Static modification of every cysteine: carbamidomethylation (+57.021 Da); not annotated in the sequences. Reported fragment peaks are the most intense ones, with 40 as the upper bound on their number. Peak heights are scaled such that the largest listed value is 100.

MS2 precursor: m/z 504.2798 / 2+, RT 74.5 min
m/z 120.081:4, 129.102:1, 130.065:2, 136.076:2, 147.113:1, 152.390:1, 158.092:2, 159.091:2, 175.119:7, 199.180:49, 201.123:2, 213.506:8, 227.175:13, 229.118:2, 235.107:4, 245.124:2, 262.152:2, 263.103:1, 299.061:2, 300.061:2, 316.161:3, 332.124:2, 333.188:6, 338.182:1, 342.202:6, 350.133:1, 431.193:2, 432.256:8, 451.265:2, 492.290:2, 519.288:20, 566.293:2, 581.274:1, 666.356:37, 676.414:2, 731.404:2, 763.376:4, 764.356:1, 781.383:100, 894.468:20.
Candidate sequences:
- LLDSGALYR, probability 50%
- LLDSGAIYR, probability 45%
Fragment matches for the first candidate:
m/z 120.081:4 ?, 129.102:1 ?, 130.065:2 ?, 136.076:2 imm(Y), 147.113:1 ?, 152.390:1 ?, 158.092:2 y1-NH3, 159.091:2 ?, 175.119:7 y1, 199.180:49 a2, 201.123:2 internal LD-CO, 213.506:8 ?, 227.175:13 b2, 229.118:2 internal LD, 235.107:4 ?, 245.124:2 ?, 262.152:2 ?, 263.103:1 ?, 299.061:2 ?, 300.061:2 ?, 316.161:3 ?, 332.124:2 ?, 333.188:6 ?, 338.182:1 y2, 342.202:6 b3, 350.133:1 ?, 431.193:2 ?, 432.256:8 ?, 451.265:2 y3, 492.290:2 ?, 519.288:20 ?, 566.293:2 ?, 581.274:1 ?, 666.356:37 y6, 676.414:2 ?, 731.404:2 ?, 763.376:4 y7-H2O, 764.356:1 y7-NH3, 781.383:100 y7, 894.468:20 y8.

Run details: The enzyme used for digestion was trypsin. The mass spectrometer used for acquisition was Q Exactive HF.